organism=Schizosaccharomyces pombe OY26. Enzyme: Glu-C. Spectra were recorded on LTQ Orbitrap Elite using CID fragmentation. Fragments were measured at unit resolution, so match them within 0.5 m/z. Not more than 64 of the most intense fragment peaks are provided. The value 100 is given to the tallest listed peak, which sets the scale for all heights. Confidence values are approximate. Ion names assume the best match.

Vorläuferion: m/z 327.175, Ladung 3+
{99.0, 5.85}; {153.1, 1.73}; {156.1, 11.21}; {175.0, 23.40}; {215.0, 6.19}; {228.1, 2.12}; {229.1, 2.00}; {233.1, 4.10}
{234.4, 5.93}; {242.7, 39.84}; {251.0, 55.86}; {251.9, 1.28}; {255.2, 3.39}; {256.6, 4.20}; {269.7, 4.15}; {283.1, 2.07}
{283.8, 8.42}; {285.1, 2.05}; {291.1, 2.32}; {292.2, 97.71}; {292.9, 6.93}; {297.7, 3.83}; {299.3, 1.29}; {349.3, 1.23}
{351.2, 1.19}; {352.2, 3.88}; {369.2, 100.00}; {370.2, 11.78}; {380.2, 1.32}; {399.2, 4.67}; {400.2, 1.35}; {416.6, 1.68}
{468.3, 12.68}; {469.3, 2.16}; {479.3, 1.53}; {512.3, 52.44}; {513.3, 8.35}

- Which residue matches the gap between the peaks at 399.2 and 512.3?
  Observed 113.1, residue mass 113.1, matched to leucine or isoleucine (L/I).

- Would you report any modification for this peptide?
  No, nothing to report.

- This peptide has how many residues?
  Length: 8 residues.

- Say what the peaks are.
  156.1 = y1; 255.2 = y2; 256.6 = b4 2+; 285.1 = b2; 291.1 = y5 2+; 352.2 = y3-NH3; 369.2 = y3; 370.2 = y3 isotope; 399.2 = b3; 400.2 = b3 isotope; 468.3 = y4; 469.3 = y4 isotope; 512.3 = b4; 513.3 = b4 isotope

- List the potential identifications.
  1) FHNIVNVH (almost certain, 99%)